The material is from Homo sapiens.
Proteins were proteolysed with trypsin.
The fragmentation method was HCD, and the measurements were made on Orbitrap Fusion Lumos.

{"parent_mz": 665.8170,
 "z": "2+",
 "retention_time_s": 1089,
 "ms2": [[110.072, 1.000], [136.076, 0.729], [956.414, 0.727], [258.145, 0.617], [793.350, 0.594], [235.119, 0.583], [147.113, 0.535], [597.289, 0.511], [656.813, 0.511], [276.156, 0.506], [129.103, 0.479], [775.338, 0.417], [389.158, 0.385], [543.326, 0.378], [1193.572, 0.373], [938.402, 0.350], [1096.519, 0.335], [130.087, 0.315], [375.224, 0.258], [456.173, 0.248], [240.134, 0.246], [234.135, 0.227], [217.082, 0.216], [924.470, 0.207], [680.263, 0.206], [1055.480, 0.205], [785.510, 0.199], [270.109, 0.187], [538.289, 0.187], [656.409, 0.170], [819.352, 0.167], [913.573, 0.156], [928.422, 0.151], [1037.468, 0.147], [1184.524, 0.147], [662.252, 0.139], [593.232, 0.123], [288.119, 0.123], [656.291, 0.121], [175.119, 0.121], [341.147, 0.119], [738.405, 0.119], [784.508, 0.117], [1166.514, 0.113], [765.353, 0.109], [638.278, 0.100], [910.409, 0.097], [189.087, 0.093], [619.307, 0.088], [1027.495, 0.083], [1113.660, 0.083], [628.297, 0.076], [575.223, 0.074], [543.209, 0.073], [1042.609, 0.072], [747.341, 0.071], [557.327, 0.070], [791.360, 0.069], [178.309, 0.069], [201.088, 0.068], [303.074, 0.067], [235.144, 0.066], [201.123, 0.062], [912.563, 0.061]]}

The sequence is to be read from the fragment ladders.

Taking the precursor at m/z 665.8170 with its charge of 2+, we get a neutral mass of 1329.619 Da.

y ladder, read from the C-terminal end, beginning with water plus a proton (19.018):
y1 147.113: +128.095 = K
y2 276.156: +129.043 = E
y3 375.224: +99.068 = V
y4 538.289: +163.065 = Y
y6 738.405: +200.116 = a gap (could be L/I + S, or T + V, in either order)
y(n) 924.470: +186.065 = a gap (could be W, or A + D, or E + G, in either order)
y(n) 1096.519: +172.049 = D(+57.02)
y(n) 1193.572: +97.053 = P
Last y -> MH+ (whole peptide): 137.05 = H

b ladder as read from the N-terminus, with a proton (1.007) as the base:
b2 235.119: +234.112 = a gap (could be A + Y, or F + S, or H + P, in either order)
b(n) 593.232: +358.113 = a stretch that the mass alone does not identify
b(n) 680.263: +87.031 = S
b(n) 793.350: +113.087 = L/I
b(n) 956.414: +163.064 = Y
b(n) 1055.480: +99.066 = V
b(n) 1184.524: +129.044 = E
End of the b ladder to MH+ - H2O: 128.09 = K

So far the sequence reads HPD(cam)[186.065 Da]SLYVEK, with masses in place of the unread parts. Mass does not tell L from I, so L stands for either.

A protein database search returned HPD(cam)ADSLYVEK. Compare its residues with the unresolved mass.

186.065 = AD (calculated 186.064)
The whole peptide comes to 1329.620 Da, against 1329.619 measured.

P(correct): 90%
Fragment ions: 110.072 immonium H, 129.103 y1-H2O, 130.087 y1-NH3, 136.076 immonium Y, 147.113 y1, 201.123 int(SL), 235.119 b2, 258.145 y2-H2O, 270.109 int(PD(cam)), 276.156 y2, 341.147 int(PD(cam)A), 375.224 y3, 389.158 b3-H2O, 456.173 int(PD(cam)AD), 538.289 y4, 543.209 int(PD(cam)ADS), 575.223 b5-H2O, 593.232 b5, 597.289 y10^2+, 656.291 int(PD(cam)ADSL), 656.813 precursor-H2O^2+, 662.252 b6-H2O, 680.263 b6, 738.405 y6, 765.353 a7, 775.338 b7-H2O, 793.350 b7, 924.470 y8, 928.422 a8, 938.402 b8-H2O, 956.414 b8, 1037.468 b9-H2O, 1055.480 b9, 1096.519 y9, 1166.514 b10-H2O, 1184.524 b10, 1193.572 y10